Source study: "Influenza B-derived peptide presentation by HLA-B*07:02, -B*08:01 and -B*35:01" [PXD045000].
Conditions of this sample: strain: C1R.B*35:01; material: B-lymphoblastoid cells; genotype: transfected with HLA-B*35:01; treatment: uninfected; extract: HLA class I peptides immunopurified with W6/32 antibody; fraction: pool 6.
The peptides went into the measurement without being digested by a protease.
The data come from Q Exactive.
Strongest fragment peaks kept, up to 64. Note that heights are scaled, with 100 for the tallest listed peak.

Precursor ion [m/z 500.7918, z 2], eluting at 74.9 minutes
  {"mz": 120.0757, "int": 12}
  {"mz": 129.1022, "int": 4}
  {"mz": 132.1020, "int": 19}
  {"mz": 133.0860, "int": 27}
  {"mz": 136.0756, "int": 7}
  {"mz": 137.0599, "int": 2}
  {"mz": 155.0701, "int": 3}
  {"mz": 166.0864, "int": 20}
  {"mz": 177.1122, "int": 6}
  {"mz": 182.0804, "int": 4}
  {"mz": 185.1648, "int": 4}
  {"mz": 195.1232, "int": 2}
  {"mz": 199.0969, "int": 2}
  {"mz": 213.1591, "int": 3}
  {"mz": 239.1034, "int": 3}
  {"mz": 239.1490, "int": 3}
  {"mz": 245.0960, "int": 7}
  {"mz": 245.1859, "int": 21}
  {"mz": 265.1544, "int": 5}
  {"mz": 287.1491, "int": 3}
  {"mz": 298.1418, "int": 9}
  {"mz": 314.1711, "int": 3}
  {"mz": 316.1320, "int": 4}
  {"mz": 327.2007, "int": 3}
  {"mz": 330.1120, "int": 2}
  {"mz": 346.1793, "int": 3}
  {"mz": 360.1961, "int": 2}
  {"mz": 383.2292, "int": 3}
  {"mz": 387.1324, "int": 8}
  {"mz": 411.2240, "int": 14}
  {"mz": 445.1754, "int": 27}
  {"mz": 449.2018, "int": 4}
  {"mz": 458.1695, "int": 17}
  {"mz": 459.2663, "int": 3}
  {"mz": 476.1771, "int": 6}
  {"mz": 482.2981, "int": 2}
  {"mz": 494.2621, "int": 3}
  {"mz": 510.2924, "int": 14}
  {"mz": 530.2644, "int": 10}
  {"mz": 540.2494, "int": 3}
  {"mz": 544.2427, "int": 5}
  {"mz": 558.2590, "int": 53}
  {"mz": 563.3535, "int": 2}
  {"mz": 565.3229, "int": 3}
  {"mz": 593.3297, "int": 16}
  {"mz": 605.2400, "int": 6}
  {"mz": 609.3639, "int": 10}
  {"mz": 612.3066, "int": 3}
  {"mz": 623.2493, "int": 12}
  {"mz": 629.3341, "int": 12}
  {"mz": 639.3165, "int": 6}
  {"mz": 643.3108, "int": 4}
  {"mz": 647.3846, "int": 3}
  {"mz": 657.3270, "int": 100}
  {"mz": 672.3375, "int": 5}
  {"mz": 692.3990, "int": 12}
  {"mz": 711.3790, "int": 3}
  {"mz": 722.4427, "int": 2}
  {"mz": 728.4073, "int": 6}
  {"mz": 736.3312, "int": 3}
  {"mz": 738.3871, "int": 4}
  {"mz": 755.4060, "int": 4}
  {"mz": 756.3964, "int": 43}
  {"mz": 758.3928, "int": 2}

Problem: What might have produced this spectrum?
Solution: M[+15.9949]PAEIVVLL
Estimated confidence: confident

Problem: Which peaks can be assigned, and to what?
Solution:
m/z 132.10: y1+
m/z 185.16: int(IV-CO)
m/z 213.16: int(IV)
m/z 245.10: b2+
m/z 245.19: y2+
m/z 298.14: int(PAE)
m/z 314.17: int(AEI)
m/z 316.13: b3+
m/z 411.22: int(PAEI)
m/z 445.18: b4+
m/z 494.26: b5-CH4SO+
m/z 510.29: int(PAEIV)
m/z 530.26: a5+
m/z 540.25: b5-H2O+
m/z 558.26: b5+
m/z 593.33: b6-CH4SO+
m/z 609.36: int(PAEIVV)
m/z 629.33: a6+
m/z 639.32: b6-H2O+
m/z 657.33: b6+
m/z 692.40: b7-CH4SO+
m/z 738.39: b7-H2O+
m/z 756.40: b7+

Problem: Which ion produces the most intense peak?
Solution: m/z 657.3270 represents b6+, namely the first 6 residues (MPAEIV), charge 1+.

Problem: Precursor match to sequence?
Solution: +1.6 ppm, based on a calculated m/z of 500.7910.